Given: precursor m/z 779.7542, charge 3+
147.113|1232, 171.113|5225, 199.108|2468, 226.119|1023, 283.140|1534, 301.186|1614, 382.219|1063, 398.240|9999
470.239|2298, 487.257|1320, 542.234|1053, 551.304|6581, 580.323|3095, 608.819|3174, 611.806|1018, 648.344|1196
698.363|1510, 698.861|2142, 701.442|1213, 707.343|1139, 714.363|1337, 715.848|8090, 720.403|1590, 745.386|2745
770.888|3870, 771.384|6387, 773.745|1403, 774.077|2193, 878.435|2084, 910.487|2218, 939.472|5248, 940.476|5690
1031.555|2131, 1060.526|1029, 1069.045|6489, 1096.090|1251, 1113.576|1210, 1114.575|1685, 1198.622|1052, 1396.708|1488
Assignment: IQRDVAHNHRLVPGPELEEK
Estimated confidence: 0.60
Not ruled out: none in contention
Neutral mass: 2336.241 Da
Peak identities:
147.113  y1
720.403  b12²⁺
773.745  precursor-H2O³⁺
774.077  precursor-NH3³⁺
910.487  b16²⁺
1031.555  b18²⁺
Another precursor seems to contribute: TPPQRPPPQGGPGQPQGMQPPGK, 3+, precursor 778.73. Ions: b2 199.108, y3 301.186, y4 398.240, b5 580.323, y7 714.363, y9 939.472, b11 1113.576

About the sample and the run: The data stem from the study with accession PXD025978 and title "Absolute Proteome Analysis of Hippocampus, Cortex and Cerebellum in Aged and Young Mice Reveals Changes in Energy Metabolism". The specimen is from Mus musculus. Recorded for this sample: strain: C57BL/10J; extract: SDS lysate, MED FASP LysC and trypsin digest. The proteins underwent trypsin digestion. MS instrument: Q Exactive HF | fragmentation: HCD.